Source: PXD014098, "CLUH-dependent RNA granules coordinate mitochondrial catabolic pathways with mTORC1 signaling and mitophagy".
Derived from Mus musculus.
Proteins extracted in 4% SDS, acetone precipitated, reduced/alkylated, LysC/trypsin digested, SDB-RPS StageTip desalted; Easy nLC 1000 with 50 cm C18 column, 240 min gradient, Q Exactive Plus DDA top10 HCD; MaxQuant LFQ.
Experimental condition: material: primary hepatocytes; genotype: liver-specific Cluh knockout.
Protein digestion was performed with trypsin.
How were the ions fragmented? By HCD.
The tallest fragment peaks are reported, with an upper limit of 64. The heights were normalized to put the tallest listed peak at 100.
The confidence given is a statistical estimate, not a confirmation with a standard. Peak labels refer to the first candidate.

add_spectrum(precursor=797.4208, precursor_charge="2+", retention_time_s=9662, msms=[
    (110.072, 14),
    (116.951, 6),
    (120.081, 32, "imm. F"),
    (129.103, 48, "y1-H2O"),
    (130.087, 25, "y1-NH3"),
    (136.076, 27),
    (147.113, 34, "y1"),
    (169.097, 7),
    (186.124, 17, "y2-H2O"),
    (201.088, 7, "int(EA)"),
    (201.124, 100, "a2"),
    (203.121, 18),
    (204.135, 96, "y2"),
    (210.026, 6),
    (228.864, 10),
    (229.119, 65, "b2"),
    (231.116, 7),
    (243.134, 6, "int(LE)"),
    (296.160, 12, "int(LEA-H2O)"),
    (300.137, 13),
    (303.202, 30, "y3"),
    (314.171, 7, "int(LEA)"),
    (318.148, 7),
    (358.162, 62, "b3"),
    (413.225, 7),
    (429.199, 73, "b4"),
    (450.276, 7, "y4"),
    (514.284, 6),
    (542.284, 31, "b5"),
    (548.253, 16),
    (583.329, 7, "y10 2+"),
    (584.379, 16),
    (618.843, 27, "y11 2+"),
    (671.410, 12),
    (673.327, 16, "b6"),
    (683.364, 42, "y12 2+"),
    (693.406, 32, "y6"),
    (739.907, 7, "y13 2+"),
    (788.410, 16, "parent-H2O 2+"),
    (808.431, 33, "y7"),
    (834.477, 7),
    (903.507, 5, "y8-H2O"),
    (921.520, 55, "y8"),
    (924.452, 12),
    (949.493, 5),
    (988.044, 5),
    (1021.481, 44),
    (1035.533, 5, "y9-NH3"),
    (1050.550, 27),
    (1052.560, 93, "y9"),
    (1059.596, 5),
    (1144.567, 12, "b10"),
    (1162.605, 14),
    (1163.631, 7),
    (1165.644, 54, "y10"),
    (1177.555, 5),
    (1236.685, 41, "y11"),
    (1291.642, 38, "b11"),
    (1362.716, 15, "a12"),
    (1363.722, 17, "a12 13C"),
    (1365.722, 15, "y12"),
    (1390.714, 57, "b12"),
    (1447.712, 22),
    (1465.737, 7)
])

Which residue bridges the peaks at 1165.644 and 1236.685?
For a gap of 71.041, the match is alanine (A), with residue mass 71.037.

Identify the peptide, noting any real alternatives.
DLEALMLDRSFVGK, probability 99%

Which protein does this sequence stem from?
Phosphoglucomutase-1 (Pgm1, Q9D0F9), residues 444 to 457.

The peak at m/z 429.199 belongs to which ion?
m/z 429.199 is labelled b4, which refers to the first 4 residues (DLEA), charge 1+.

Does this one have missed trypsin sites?
1 missed, following R9.